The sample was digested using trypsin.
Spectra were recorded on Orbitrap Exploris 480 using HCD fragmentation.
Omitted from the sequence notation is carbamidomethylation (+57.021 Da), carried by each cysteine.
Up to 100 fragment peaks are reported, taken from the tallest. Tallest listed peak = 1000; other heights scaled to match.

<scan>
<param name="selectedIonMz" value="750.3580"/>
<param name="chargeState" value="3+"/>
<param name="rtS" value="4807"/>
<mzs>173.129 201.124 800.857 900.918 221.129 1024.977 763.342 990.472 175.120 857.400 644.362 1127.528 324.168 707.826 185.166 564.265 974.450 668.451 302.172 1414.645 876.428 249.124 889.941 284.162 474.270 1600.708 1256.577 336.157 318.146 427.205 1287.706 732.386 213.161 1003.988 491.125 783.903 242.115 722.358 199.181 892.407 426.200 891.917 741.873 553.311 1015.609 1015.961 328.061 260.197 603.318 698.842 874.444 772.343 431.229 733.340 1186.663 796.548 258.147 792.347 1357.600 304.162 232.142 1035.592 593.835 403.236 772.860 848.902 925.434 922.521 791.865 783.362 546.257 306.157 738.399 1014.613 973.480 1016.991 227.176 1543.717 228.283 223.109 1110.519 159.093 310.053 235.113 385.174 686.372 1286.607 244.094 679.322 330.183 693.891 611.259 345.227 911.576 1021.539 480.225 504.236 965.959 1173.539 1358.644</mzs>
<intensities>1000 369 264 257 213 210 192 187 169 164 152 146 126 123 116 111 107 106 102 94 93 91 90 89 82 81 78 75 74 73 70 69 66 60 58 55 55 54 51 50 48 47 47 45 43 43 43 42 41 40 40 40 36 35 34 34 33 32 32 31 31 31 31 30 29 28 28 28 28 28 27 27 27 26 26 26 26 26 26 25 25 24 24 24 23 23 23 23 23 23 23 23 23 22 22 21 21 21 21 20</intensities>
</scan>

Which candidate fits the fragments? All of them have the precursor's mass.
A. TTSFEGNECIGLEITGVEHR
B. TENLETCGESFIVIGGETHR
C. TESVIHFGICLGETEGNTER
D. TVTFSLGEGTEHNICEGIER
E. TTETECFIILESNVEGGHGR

D. The b and y ion matches total 1 for A, 1 for B, 5 for C, 22 for D and 2 for E.

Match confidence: very high
Fragment ions: a2+ = 173.129; y1+ = 175.120; b2+ = 201.124; int(TF-CO) = 221.129; int(GEG) = 244.094; int(TF) = 249.124; int(SLG) = 258.147; b3-H2O+ = 284.162; b3+ = 302.172; y2+ = 304.162; int(TFS-H2O) = 318.146; int(TFS) = 336.157; b4-H2O+ = 431.229; y4+ = 474.270; y9++ = 564.265; y5+ = 603.318; y11++ = 679.322; y12++ = 707.826; y6+ = 763.342; y13++ = 772.343; y14-NH3++ = 792.347; y14++ = 800.857; y15++ = 857.400; b9-H2O+ = 874.444; y7+ = 876.428; y16-H2O++ = 891.917; y16-NH3++ = 892.407; y16++ = 900.918; y17++ = 974.450; y8+ = 990.472; y18-H2O++ = 1015.961; y18++ = 1024.977; y9+ = 1127.528; y10+ = 1256.577; y12+ = 1414.645; y14+ = 1600.708